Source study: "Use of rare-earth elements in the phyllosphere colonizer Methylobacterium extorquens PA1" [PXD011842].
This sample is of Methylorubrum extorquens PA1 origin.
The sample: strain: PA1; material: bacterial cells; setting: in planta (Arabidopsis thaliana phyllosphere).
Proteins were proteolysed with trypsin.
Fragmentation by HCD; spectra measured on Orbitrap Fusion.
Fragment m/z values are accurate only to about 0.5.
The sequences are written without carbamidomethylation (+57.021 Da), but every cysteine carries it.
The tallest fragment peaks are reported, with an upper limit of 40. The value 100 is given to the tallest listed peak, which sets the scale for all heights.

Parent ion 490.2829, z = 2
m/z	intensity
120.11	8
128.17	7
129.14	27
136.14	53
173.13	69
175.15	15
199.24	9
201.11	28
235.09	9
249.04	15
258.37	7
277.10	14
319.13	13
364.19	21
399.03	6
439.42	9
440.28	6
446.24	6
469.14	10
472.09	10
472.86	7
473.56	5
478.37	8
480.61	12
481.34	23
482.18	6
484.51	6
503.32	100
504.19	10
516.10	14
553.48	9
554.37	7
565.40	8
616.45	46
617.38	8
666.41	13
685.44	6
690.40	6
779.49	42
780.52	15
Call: SLYLGLTGR (0.99)
Chemical formula: C44H74N12O13 | Mass error: +1.4 ppm | Intensity explained: 63% | Bond coverage: 5 of 8 | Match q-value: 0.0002
Fragment matches: immonium Y 136.14; a2 173.13; y1 175.15; b2 201.11; b3 364.19; y4 446.24; p-H2O(2+) 481.34; y5 503.32; y5 isotope 504.19; y6 616.45; y6 isotope 617.38; y7 779.49; y7 isotope 780.52